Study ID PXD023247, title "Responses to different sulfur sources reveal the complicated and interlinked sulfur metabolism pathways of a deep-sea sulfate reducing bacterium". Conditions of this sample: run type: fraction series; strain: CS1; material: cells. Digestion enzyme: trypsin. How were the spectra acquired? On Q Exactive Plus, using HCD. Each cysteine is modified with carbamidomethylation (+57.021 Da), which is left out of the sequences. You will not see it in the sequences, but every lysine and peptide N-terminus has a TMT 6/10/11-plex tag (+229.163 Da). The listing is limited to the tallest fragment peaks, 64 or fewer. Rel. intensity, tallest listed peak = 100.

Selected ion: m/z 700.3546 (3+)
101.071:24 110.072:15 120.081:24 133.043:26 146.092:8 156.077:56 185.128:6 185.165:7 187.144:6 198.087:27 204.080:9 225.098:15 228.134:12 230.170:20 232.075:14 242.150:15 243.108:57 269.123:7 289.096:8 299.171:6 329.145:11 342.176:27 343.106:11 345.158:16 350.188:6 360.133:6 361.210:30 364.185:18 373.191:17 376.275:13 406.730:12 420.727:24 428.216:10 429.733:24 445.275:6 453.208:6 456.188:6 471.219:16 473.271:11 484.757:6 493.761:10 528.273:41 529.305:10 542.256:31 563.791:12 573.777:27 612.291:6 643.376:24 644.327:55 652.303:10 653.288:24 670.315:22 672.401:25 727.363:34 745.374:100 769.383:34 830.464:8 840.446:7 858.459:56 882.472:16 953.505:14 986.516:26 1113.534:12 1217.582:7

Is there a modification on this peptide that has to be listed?
No modifications to list.

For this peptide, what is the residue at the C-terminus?
Histidine, i.e. H.

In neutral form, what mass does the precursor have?
The expression (m/z − 1.00728) × 3 evaluates to 2098.042 Da.

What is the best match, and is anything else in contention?
MPADTLQCALVQAEVSH
Estimated probability: 0.99

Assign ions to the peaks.
Q immonium = 101.071, H immonium = 110.072, C(cam) immonium = 133.043, y1 = 156.077, int AL = 185.128, int CA-CO = 204.080, y2-H2O = 225.098, int VQ = 228.134, tag ion = 230.170, int CA = 232.075, int LQ = 242.150, y2 = 243.108, int QC = 289.096, int VQA = 299.171, int QAE = 329.145, y3 = 342.176, int CAL = 345.158, int QCA = 360.133, b1 = 361.210, int VQAE = 428.216, y4-H2O = 453.208, y4 = 471.219, b3 = 529.305, y5 = 542.256, y11-H2O++ = 612.291, b4 = 644.327, y6-H2O = 652.303, y6-NH3 = 653.288, y6 = 670.315, b5-H2O = 727.363, b5 = 745.374, y7 = 769.383, a6 = 830.464, b6-H2O = 840.446, b6 = 858.459, y8 = 882.472, y9 = 953.505, b7 = 986.516, y10 = 1113.534, b9 = 1217.582